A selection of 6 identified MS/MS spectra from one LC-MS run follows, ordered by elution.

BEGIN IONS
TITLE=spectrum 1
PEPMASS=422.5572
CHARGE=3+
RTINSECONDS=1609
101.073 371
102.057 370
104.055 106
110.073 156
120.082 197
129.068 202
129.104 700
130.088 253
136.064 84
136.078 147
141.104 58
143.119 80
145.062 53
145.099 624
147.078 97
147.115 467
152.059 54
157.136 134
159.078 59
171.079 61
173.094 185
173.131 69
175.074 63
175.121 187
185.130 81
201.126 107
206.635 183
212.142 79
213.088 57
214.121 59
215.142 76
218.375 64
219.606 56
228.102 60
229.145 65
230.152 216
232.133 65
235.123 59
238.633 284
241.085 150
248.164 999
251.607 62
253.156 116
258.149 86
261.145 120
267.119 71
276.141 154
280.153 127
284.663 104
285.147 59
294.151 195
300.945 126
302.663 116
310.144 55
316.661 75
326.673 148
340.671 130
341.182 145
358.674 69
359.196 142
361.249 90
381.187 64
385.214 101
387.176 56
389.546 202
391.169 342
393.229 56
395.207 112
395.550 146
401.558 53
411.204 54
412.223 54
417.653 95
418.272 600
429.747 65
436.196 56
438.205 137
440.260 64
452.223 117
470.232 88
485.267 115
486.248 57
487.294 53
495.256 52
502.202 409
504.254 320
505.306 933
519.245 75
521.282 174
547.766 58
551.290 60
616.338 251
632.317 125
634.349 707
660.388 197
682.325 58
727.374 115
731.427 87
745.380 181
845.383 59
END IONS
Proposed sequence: M(ox)KDLQESGITK
ID confidence: confident, 99%
Other possibilities: none
Assigned peaks: Q immonium = 101.073 | E immonium = 102.057 | M immonium = 104.055 | y1-H2O+ = 129.104 | y1-NH3+ = 130.088 | y1+ = 147.115 | y4-NH3++ = 201.126 | b2-CH4SO+ = 212.142 | y2-H2O+ = 230.152 | y2+ = 248.164 | y5++ = 253.156 | internal SGI = 258.149 | b2+ = 276.141 | b5++ = 316.661 | internal SGIT = 359.196 | y3+ = 361.249 | b6++ = 381.187 | b3+ = 391.169 | y4+ = 418.272 | b4-H2O+ = 486.248 | y5-H2O+ = 487.294 | b4+ = 504.254 | y5+ = 505.306 | y6-H2O+ = 616.338 | b5+ = 632.317 | y6+ = 634.349 | y7-NH3+ = 745.380

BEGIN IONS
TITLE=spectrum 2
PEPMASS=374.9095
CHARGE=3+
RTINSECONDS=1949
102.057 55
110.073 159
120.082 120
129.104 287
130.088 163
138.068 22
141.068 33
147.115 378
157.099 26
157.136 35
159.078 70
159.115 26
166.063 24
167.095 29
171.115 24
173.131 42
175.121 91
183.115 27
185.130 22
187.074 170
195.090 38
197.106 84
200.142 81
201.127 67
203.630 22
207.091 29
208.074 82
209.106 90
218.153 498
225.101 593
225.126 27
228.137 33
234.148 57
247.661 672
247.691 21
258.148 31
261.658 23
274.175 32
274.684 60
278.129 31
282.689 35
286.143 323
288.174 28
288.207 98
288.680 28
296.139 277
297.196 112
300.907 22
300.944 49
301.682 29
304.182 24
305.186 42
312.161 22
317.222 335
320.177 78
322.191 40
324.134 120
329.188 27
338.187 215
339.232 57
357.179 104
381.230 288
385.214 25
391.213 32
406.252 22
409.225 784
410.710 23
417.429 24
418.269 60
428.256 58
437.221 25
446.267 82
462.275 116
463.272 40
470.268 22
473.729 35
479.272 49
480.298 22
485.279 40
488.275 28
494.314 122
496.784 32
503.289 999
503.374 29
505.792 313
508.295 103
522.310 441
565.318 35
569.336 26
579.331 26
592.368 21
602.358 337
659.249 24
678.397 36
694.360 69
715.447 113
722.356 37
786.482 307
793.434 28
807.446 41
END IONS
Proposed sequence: HKVNLIIASK
ID confidence: fairly confident, 90%
Other possibilities: none
Assigned peaks: H immonium = 110.073 | y1-H2O+ = 129.104 | y1-NH3+ = 130.088 | y1+ = 147.115 | b3++ = 183.115 | y4-NH3++ = 201.127 | y2+ = 234.148 | b5-NH3++ = 288.174 | y3+ = 305.186 | y4+ = 418.269 | b4+ = 479.272 | b9-NH3++ = 480.298 | b5+ = 592.368
Likely co-fragmented peptide: ISHAIVGEVAK/3 at m/z 375.22, with y2+ = 218.153 | y3+ = 317.222 | b3+ = 338.187 | b4+ = 409.225 | y4+ = 446.267 | y5+ = 503.289 | b5+ = 522.310 | y6+ = 602.358 | b7+ = 678.397 | y8+ = 786.482 | b8+ = 807.446

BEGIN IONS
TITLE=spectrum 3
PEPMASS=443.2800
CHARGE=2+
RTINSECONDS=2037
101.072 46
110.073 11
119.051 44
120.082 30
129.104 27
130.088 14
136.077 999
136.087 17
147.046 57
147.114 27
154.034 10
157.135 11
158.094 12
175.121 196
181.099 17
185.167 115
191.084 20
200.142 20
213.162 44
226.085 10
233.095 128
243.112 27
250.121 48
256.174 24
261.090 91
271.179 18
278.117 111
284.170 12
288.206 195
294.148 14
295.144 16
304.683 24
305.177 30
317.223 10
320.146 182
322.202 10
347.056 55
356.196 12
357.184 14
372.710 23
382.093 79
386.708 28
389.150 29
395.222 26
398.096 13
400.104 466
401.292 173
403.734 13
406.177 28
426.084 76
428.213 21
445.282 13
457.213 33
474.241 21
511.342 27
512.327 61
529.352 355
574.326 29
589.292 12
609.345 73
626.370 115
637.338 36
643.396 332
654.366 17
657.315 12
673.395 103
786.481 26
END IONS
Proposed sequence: VLVEQAVK
ID confidence: fairly confident, 90%
Other possibilities: none
Assigned peaks: Q immonium = 101.072 | y1-H2O+ = 129.104 | y1-NH3+ = 130.088 | y1+ = 147.114 | a2+ = 185.167 | b2+ = 213.162 | y3+ = 317.223 | y4+ = 445.282 | y5+ = 574.326 | y6+ = 673.395 | y7+ = 786.481

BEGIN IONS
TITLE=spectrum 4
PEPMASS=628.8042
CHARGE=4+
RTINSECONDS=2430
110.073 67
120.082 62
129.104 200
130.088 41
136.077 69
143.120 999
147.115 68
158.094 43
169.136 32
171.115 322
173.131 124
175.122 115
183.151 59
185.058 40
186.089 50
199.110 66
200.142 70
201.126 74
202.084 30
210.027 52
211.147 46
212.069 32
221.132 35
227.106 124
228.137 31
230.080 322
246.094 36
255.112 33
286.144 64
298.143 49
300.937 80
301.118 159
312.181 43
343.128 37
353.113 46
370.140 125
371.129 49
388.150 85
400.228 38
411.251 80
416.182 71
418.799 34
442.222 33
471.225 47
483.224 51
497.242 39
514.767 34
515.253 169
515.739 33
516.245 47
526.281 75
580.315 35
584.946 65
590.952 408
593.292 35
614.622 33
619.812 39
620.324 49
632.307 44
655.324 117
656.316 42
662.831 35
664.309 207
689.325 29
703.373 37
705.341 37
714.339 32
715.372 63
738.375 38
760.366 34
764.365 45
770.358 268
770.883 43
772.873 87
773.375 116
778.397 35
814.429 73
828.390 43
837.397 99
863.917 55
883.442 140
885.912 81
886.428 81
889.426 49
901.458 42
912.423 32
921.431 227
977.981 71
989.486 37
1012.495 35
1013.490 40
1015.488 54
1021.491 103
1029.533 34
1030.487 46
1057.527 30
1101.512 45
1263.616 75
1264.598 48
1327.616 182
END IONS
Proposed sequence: AVDNASIDGDKVPEAM(ox)IDEDVHR
ID confidence: confident, 99%
Other possibilities: none
Assigned peaks: H immonium = 110.073 | a2+ = 143.120 | y1-NH3+ = 158.094 | b2+ = 171.115 | y1+ = 175.122 | b3+ = 286.144 | internal PEA = 298.143 | internal DNA = 301.118 | y2+ = 312.181 | internal DNAS = 388.150 | y3+ = 411.251 | internal DGDK = 416.182 | y7++ = 442.222 | b5+ = 471.225 | y8++ = 515.739 | y4+ = 526.281 | b12++ = 593.292 | y16+++ = 614.622 | y11-CH4SO++ = 632.307 | y5+ = 655.324 | y11++ = 664.309 | y6+ = 770.358 | y15++ = 863.917 | y7+ = 883.442 | y16-CH4SO++ = 889.426 | y16-H2O++ = 912.423 | y16++ = 921.431 | y17++ = 977.981 | y18-CH4SO++ = 989.486 | y18-H2O++ = 1012.495 | y18++ = 1021.491 | y9+ = 1101.512 | y11-CH4SO+ = 1263.616 | y11+ = 1327.616

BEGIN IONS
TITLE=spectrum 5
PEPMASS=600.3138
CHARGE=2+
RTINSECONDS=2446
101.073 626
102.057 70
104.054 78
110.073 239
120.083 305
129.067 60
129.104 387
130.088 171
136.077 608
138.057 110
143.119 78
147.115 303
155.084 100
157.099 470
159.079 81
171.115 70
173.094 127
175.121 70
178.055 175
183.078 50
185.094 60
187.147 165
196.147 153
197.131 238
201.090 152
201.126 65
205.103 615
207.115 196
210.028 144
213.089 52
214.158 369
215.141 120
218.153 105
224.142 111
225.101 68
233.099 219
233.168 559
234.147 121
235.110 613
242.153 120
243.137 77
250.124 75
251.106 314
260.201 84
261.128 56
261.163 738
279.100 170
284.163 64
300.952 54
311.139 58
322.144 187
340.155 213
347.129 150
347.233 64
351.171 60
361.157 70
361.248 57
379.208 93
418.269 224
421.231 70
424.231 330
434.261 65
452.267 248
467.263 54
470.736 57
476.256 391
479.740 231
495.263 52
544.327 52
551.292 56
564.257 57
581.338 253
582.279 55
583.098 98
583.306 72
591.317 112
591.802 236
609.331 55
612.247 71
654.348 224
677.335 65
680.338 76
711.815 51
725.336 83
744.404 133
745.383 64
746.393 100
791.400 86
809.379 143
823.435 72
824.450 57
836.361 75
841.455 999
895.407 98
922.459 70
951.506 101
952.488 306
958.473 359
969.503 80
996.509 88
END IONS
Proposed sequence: QLPDHFDISK
ID confidence: confident, 99%
Other possibilities: none
Assigned peaks: a1+ = 101.073 | H immonium = 110.073 | F immonium = 120.083 | y1-H2O+ = 129.104 | y1-NH3+ = 130.088 | y1+ = 147.115 | a2+ = 214.158 | b2-H2O+ = 224.142 | y2+ = 234.147 | b2+ = 242.153 | y3+ = 347.233 | y8-H2O++ = 470.736 | y8++ = 479.740 | y5-H2O+ = 591.317 | p-NH3++ = 591.802 | y5+ = 609.331 | internal PDHFD = 612.247 | internal PDHFDI = 725.336 | y6+ = 746.393 | b7-NH3+ = 836.361 | y8+ = 958.473
Likely co-fragmented peptide: EAQTTTGLGDGIAMPHAK/3 at m/z 599.97, with b2+ = 201.090 | y2+ = 218.153 | y4+ = 452.267 | y5+ = 583.306 | y6+ = 654.348 | y8+ = 824.450 | y10+ = 996.509

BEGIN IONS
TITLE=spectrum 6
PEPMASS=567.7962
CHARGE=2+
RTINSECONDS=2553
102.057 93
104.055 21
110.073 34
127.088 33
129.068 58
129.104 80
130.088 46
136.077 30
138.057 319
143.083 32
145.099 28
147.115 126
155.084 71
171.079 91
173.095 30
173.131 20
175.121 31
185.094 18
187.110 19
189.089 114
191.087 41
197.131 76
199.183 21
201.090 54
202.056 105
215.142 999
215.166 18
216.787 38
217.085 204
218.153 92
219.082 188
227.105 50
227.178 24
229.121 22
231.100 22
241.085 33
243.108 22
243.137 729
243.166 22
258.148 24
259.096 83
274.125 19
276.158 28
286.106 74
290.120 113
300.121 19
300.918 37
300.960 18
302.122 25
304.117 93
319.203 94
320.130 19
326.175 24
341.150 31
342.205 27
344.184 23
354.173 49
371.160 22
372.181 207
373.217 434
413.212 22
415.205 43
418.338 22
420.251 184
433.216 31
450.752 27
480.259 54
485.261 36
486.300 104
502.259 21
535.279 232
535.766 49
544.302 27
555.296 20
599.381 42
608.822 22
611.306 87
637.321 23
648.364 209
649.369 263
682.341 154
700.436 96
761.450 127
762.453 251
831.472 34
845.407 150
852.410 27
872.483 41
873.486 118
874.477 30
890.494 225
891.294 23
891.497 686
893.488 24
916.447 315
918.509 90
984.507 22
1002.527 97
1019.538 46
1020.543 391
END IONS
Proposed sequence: TDSMTIIPEK
ID confidence: fairly confident, 90%
Other possibilities: none
Assigned peaks: E immonium = 102.057 | M immonium = 104.055 | y1-H2O+ = 129.104 | y1-NH3+ = 130.088 | y1+ = 147.115 | a2+ = 189.089 | b2+ = 217.085 | y2-H2O+ = 258.148 | y2+ = 276.158 | b3-H2O+ = 286.106 | b3+ = 304.117 | y6-NH3++ = 342.205 | y3+ = 373.217 | y8-H2O++ = 450.752 | y4+ = 486.300 | y5+ = 599.381 | y6+ = 700.436 | y7+ = 831.472 | y8+ = 918.509
Likely co-fragmented peptide: IEELLDTTAK/2 at m/z 566.82, with y2+ = 218.153 | b2+ = 243.137 | y3+ = 319.203 | b3+ = 372.181 | y4+ = 420.251 | y5+ = 535.279 | y6+ = 648.364 | y7+ = 761.450 | y8+ = 890.494 | y9+ = 1019.538

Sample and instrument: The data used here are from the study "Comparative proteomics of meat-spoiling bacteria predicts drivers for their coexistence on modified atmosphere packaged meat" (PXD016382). Experimental condition: material: bacterial cells; medium: meat simulation medium; time: exponential growth phase. Proteins were digested with trypsin. Instrument = Q Exactive HF-X; fragmentation = HCD.